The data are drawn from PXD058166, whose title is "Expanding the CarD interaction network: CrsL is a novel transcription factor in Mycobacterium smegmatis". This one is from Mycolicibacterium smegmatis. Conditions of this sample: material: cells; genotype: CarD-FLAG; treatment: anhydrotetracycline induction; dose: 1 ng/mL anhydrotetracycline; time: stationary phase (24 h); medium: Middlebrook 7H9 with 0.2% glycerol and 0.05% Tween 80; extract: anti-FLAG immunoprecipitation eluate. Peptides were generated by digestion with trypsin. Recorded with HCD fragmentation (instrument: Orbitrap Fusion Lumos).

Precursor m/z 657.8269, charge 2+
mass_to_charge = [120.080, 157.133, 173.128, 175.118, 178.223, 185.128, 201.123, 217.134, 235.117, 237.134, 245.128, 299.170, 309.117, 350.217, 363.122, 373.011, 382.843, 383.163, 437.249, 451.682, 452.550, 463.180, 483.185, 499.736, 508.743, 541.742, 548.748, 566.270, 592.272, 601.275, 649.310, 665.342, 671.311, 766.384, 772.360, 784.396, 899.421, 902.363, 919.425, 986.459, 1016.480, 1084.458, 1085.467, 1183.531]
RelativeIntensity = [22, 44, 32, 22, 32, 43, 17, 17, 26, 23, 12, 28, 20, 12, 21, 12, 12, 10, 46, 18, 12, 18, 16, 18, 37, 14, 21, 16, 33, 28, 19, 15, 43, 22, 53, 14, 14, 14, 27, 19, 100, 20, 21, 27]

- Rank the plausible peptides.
  ALNPFTGEFYR 99%

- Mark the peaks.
    120.080 Imm-F
  157.133 a2+
  175.118 y1+
  185.128 b2+
  217.134 int(PF-CO)
  245.128 int(PF)
  299.170 b3+
  499.736 y8-H2O++
  508.743 y8++
  649.310 p-NH3++
  671.311 y5+
  772.360 y6+
  919.425 y7+
  1016.480 y8+

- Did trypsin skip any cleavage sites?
  None.